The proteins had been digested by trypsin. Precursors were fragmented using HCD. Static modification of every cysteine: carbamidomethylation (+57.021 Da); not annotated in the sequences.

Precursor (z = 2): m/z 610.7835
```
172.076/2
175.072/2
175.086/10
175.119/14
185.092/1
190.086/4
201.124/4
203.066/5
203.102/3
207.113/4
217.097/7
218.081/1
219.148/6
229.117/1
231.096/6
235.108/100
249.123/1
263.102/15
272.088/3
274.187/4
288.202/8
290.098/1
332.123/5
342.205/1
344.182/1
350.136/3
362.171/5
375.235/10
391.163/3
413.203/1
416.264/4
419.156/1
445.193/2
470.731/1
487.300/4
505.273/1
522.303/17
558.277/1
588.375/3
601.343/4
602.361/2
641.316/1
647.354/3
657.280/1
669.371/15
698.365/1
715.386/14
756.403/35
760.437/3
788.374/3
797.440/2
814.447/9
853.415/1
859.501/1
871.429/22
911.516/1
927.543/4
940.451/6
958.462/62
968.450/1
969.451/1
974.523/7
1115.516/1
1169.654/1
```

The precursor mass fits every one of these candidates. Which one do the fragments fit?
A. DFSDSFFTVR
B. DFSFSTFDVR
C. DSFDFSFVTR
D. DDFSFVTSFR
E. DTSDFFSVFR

A
Matched b and y ion counts: 10 for A, 6 for B, 7 for C, 2 for D and 1 for E.

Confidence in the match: near certain, 99%
Fragment matches:
y1 +R: 175.119
y2 +V: 274.187
y3 +T: 375.235
y4 +F: 522.303
y5 +F: 669.371
y6 +S: 756.403
y7 +D: 871.429
y8 +S: 958.462
b2 +DF: 263.102
b3 +S: 350.136
y4-17: 505.273
y7-18: 853.415
y8-18: 940.451
y8-18(2+): 470.731
b3-18: 332.123
a2: 235.108
int(SD-28): 175.072
int(TV): 201.124
int(SD): 203.066
int(FT): 249.123
int(SDS-18): 272.088
int(SDS): 290.098
Probable co-eluting peptide: FVDVIFPDIR [z=2] - y2 288.202, b3 362.171, y5 647.354, y6 760.437, y7 859.501, y8 974.523